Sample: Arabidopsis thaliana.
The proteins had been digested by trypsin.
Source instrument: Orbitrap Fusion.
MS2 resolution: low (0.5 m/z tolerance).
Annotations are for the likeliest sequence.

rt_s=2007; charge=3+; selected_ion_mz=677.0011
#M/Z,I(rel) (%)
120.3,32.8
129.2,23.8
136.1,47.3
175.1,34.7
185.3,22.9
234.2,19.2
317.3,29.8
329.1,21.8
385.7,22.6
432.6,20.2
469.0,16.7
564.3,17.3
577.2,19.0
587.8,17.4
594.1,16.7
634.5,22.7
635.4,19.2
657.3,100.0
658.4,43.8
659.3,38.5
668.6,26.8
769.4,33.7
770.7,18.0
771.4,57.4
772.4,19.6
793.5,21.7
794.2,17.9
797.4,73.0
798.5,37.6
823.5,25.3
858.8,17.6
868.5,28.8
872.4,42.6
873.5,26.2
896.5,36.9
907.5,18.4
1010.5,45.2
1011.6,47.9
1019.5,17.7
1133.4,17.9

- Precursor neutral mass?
  Result 2027.981 Da; calc: (m/z − 1.00728) × 3.

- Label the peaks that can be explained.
  y1 (175.1), y3 (317.3), y6 (657.3), y7 (771.4), y8 (872.4), y9 (1019.5), y10 (1133.4), b5 (577.2), b6 (634.5), b7 (797.4), b8 (896.5), b9 (1010.5), a1 (129.2), a8 (868.5), y6++ or a3 (329.1), imm F (120.3), imm Y (136.1), y6 M+1 (658.4), y7 M+1 (772.4), b7 M+1 (798.5), y8 M+1 (873.5)

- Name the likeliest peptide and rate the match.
  RSLGYGYVNFTNPQDAAR, probability 0.99

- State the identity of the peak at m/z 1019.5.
  The peak at m/z 1019.5 is the ion y9, which here means the last 9 residues (FTNPQDAAR), charge 1+.

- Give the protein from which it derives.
  Polyadenylate-binding protein 2 (PAB2, P42731), residues 75 to 92.

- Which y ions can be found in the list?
  y1, y3, y6, y7, y8, y9 and y10.